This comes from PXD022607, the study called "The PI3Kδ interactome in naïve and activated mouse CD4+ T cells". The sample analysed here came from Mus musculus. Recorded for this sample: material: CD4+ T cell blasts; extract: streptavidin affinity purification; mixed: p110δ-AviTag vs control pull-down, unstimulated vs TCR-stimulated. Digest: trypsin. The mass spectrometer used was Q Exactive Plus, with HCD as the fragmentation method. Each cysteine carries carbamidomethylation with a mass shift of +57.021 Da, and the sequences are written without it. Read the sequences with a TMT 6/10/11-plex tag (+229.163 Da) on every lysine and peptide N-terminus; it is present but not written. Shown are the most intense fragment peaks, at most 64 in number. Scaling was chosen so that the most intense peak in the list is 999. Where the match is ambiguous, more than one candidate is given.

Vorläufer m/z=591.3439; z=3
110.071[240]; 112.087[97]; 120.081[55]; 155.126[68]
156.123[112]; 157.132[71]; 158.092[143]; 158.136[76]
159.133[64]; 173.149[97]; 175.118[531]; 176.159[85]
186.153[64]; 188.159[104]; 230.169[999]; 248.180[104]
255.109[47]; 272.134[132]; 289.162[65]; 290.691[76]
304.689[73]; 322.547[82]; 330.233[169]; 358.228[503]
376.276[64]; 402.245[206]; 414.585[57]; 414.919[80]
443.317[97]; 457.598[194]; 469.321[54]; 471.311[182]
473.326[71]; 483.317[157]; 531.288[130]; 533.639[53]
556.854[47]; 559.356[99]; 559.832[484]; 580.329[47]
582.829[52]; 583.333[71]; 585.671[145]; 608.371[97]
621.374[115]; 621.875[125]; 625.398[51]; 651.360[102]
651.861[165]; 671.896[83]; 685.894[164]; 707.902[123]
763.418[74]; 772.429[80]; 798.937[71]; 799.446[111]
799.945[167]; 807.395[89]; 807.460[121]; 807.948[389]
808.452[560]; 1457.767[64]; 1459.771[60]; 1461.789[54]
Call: QIHKFEELNR (confidence 99%)
Molecular formula: C74[13C]8H132N20[15N]2O21
Calculated monoisotopic mass: 1771.0146 Da
Error: -2.7 ppm
Intensity explained: 54%
Cleavages seen: 9 of 9
Protein match: Eukaryotic translation initiation factor 3 subunit L (Eif3l, Q8QZY1)
Position in protein: 546-555
Neutral mass: 1771.010 Da
Order taken from the database: none
What each peak is:
110.071[240] immonium H; 112.087[97] immonium R-NH3; 120.081[55] immonium F; 155.126[68] n/a
156.123[112] n/a; 157.132[71] n/a; 158.092[143] y1-NH3; 158.136[76] n/a
159.133[64] n/a; 173.149[97] n/a; 175.118[531] y1; 176.159[85] n/a
186.153[64] n/a; 188.159[104] n/a; 230.169[999] whole tag; 248.180[104] n/a
255.109[47] n/a; 272.134[132] y2-NH3; 289.162[65] y2; 290.691[76] n/a
304.689[73] b3++; 322.547[82] n/a; 330.233[169] a1; 358.228[503] b1
376.276[64] n/a; 402.245[206] y3; 414.585[57] n/a; 414.919[80] n/a
443.317[97] a2; 457.598[194] n/a; 469.321[54] n/a; 471.311[182] b2
473.326[71] n/a; 483.317[157] b4++; 531.288[130] y4; 533.639[53] n/a
556.854[47] b5++; 559.356[99] n/a; 559.832[484] n/a; 580.329[47] n/a
582.829[52] y7++; 583.333[71] y7++ iso1; 585.671[145] parent-NH3+++; 608.371[97] b3
621.374[115] b6++; 621.875[125] b6++ iso1; 625.398[51] n/a; 651.360[102] y8++
651.861[165] n/a; 671.896[83] n/a; 685.894[164] b7++; 707.902[123] y9++
763.418[74] KFEE internal; 772.429[80] n/a; 798.937[71] n/a; 799.446[111] n/a
799.945[167] n/a; 807.395[89] y6; 807.460[121] n/a; 807.948[389] n/a
808.452[560] n/a; 1457.767[64] n/a; 1459.771[60] n/a; 1461.789[54] n/a